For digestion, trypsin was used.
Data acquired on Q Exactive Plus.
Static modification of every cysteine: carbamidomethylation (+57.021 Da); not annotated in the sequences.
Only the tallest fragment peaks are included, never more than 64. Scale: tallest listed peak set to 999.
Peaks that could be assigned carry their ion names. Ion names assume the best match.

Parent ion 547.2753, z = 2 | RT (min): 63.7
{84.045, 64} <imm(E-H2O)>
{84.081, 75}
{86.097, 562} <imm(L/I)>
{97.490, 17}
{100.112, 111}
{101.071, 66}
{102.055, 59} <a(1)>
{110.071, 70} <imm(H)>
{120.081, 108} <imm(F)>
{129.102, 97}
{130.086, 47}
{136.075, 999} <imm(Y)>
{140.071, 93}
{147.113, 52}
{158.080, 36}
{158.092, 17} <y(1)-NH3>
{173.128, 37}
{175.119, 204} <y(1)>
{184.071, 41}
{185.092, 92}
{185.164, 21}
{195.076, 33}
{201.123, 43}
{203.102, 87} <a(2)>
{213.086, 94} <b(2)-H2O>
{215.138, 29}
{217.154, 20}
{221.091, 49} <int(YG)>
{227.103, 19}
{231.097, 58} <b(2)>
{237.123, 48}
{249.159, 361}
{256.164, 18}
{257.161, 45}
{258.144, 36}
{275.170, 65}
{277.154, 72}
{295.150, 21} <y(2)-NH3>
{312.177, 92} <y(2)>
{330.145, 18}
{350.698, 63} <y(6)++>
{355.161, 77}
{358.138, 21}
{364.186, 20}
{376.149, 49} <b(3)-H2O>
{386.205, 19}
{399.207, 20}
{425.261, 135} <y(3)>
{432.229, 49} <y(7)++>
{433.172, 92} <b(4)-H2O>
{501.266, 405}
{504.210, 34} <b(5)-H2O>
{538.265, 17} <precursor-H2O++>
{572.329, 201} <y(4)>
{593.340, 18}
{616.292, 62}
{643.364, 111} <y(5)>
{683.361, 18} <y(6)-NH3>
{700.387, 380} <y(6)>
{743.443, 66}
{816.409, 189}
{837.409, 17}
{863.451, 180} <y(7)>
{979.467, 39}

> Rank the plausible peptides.
* ETYGAFLHR 99%

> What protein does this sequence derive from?
Exocyst complex component 7 (Exoc7, O35250), residues 656 to 664 (not unique: other genes encoding it, 1).